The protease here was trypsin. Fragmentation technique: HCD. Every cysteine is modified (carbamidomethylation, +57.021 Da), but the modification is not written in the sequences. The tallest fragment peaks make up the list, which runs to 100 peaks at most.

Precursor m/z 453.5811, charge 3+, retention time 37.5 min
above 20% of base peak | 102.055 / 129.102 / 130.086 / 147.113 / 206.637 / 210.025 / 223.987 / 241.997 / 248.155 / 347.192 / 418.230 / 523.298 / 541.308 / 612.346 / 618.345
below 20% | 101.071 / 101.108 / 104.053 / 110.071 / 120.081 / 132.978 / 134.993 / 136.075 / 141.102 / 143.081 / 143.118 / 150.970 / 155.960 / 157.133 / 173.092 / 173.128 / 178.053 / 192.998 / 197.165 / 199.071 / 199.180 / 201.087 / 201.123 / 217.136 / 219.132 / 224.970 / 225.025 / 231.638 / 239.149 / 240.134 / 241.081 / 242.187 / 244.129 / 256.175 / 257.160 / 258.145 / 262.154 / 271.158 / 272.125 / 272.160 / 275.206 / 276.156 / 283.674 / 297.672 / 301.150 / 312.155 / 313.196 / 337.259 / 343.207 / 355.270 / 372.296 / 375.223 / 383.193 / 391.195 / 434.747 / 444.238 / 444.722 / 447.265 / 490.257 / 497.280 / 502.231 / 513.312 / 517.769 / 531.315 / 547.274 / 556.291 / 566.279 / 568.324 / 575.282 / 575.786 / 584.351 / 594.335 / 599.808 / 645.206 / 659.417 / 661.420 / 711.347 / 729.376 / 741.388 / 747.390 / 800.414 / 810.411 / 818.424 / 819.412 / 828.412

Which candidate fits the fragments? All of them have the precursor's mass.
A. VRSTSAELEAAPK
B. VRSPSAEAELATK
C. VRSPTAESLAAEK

C, namely VRSPTAESLAAEK. Matched b and y ion counts: 4 for A, 4 for B and 15 for C.

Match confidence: 99%
What each peak is:
129.102,y1-H2O
418.230,y4
618.345,y6
147.113,y1
102.055,Imm-E
612.346,b6
347.192,y3
523.298,b5-H2O
541.308,b5
130.086,y1-NH3
741.388,b7
258.145,y2-H2O
276.156,y2
747.390,y7
531.315,y5
343.207,b3
584.351,a6
810.411,b8-H2O
729.376,y7-H2O
262.154,b5-H2O++
828.412,b8
120.081,b2-NH3++
818.424,y8
239.149,b2-NH3
272.160,int SLA
800.414,y8-H2O
513.312,a5
256.175,b2
272.125,int AAE
271.158,b5++
101.108,Imm-K
594.335,b6-H2O
297.672,b6-H2O++